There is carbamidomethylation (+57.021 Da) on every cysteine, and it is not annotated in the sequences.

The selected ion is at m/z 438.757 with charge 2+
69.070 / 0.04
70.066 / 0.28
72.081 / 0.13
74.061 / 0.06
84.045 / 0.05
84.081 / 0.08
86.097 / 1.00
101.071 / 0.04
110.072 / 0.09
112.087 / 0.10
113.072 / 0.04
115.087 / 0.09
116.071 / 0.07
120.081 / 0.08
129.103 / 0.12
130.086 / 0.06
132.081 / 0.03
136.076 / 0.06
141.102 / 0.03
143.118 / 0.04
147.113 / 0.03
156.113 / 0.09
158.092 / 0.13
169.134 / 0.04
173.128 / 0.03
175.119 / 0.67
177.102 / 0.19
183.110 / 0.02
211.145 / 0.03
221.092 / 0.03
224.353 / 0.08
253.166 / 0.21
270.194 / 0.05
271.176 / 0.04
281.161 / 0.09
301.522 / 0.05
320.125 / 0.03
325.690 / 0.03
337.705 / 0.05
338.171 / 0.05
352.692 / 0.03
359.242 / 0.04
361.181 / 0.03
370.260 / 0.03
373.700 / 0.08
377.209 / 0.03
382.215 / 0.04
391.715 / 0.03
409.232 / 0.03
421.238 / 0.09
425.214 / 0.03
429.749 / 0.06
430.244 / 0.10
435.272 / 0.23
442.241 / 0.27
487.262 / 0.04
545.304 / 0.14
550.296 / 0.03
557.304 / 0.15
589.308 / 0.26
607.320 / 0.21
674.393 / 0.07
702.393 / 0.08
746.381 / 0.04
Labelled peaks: 175.119 is y1; 435.272 is y3; 550.296 is y4; 607.320 is y5; 382.215 is y6++; 270.194 is b2; 442.241 is b4; 589.308 is b5; 702.393 is b6; 158.092 is y1-NH3; 271.176 is y2-NH3; 373.700 is y6-NH3++; 253.166 is b2-NH3; 425.214 is b4-NH3; 429.749 is parent-H2O++; 430.244 is parent-NH3++; 320.125 is int GDF; 86.097 is imm L/I; 112.087 is imm R-NH3; 120.081 is imm F
Leading candidate: LRGDFIR - 99%
Mods: none
Chemical formula: C39H65N13O10
Explained intensity: 56%
Protein match: Pup--protein ligase (pafA, A0ABY6I4L8)
Residues: 401-407
Taxon: Streptomyces peucetius

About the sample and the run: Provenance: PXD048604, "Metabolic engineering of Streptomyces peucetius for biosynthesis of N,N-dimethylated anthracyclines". The sample analysed here came from Streptomyces peucetius subsp. caesius. Peptides were produced with trypsin as the protease. Instrument: Q Exactive HF; fragmentation: HCD.